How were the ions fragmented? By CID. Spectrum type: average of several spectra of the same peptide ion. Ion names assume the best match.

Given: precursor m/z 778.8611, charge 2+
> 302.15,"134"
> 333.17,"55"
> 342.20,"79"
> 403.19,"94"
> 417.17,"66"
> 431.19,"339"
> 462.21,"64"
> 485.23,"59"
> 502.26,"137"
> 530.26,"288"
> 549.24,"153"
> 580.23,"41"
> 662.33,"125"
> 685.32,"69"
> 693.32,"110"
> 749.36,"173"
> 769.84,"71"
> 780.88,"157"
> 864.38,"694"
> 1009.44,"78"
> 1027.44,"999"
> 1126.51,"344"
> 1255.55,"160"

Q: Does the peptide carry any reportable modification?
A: Yes; deamidation on N7.

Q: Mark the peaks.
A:
* 333.17 = y3 +EGK
* 462.21 = y4 +E
* 549.24 = y5 +S
* 662.33 = y6 +L
* 749.36 = y7 +S
* 864.38 = y8 +N[Deamidated]
* 1027.44 = y9 +Y
* 1126.51 = y10 +V
* 1255.55 = y11 +E
* 302.15 = b3 +GML
* 431.19 = b4 +E
* 530.26 = b5 +V
* 693.32 = b6 +Y
* 1009.44 = y9-H2O
* 403.19 = a4
* 502.26 = a5
* 769.84 = p-H2O++
* 342.20 = internal LEV

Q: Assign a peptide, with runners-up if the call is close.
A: {"GMLEVYN[Deamidated]SLSEEGK": 0.99}